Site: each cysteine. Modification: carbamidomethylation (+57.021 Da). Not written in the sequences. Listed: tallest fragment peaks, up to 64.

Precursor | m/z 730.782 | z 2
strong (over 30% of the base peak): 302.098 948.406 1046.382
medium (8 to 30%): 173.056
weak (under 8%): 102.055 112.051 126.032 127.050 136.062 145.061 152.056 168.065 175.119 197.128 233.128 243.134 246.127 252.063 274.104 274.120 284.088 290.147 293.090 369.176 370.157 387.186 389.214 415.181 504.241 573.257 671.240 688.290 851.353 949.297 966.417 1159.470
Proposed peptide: GDEIPYDS[Phospho]DVDR 0.99
Molecular formula: C57H86N15O28P; Theoretical neutral mass: 1459.5504 Da; Explained intensity: 91%; Organism: Exaiptasia diaphana; Observed mass: 1459.549 Da; Termini: one end was not made by the enzyme; Residues whose order the peaks leave open: G1-D2, P5-D7
Peak assignments: [(1046.382, "y8"), (948.406, "y8-H3PO4"), (302.098, "b3"), (173.056, "b2"), (387.186, "a4"), (688.290, "y6-H3PO4"), (175.119, "y1"), (851.353, "y7-H3PO4"), (1159.470, "y9"), (415.181, "b4"), (102.055, "E immonium"), (243.134, "int(EI)"), (284.088, "b3-H2O"), (274.104, "a3"), (145.061, "a2"), (389.214, "y3"), (504.241, "y4"), (290.147, "y2"), (671.240, "y5")]

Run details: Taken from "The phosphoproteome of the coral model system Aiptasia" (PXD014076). Material from Exaiptasia diaphana was analysed. Conditions of this sample: material: whole anemones; extract: TiO2 phosphopeptide enrichment after high pH fractionation. The protease here was trypsin. Note that fragments of known charge are reported as if singly charged.